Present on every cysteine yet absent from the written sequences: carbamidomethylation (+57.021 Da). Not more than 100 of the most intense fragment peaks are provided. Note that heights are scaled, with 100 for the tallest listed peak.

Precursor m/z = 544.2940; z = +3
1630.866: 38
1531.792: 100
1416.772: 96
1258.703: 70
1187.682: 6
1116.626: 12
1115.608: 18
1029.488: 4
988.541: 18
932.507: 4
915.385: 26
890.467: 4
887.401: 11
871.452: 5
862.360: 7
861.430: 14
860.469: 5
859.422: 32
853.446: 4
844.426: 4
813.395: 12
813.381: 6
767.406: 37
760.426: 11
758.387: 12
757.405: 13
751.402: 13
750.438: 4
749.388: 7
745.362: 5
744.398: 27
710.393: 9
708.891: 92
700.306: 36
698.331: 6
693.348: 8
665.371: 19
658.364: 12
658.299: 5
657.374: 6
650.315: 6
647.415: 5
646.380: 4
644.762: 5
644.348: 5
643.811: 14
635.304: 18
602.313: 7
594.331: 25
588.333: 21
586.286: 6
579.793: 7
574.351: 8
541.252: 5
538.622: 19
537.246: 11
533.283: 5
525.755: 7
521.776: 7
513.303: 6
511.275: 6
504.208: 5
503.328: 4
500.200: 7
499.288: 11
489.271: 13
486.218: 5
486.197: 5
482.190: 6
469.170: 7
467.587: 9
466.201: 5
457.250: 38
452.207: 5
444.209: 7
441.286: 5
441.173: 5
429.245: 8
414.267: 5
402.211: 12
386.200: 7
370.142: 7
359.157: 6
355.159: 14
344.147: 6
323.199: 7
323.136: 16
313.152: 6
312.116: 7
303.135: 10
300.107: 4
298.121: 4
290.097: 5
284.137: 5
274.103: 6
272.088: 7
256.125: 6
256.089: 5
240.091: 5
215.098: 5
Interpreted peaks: {"y4": 503.328, "y5": 574.351, "y6++": 323.199, "y7": 760.426, "y9": 988.541, "y10": 1116.626, "y11": 1187.682, "y11++": 594.331, "y12": 1258.703, "y13++": 665.371, "y14": 1416.772, "y14++": 708.891, "y15": 1531.792, "b2": 215.098, "b5": 444.209, "b9": 871.452, "b14++": 693.348, "y15-H2O++": 757.405, "b4-H2O": 355.159, "b9-H2O": 853.446, "prec-NH3+++": 538.622, "prec": 1630.866, "internal DSA": 274.103, "internal VED": 344.147, "internal DAAK": 386.200}
Potential peptides:
* VDSAAAKVEDAAKEVK: 99%
Modified residues: none
Molecular formula: C69H119N19O26
Theoretical neutral mass: 1629.8574 Da
Intensity explained: 46%
Source protein: Lipoprotein (BKM63_09630, A0A1J7BT76)
Residues: 58-73
Neutral mass: 1629.860 Da

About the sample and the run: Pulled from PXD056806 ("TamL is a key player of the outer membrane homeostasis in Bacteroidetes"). The sample was taken from Flavobacterium johnsoniae. Recorded for this sample: medium: CYE medium. Digest: trypsin. Source instrument: timsTOF Pro.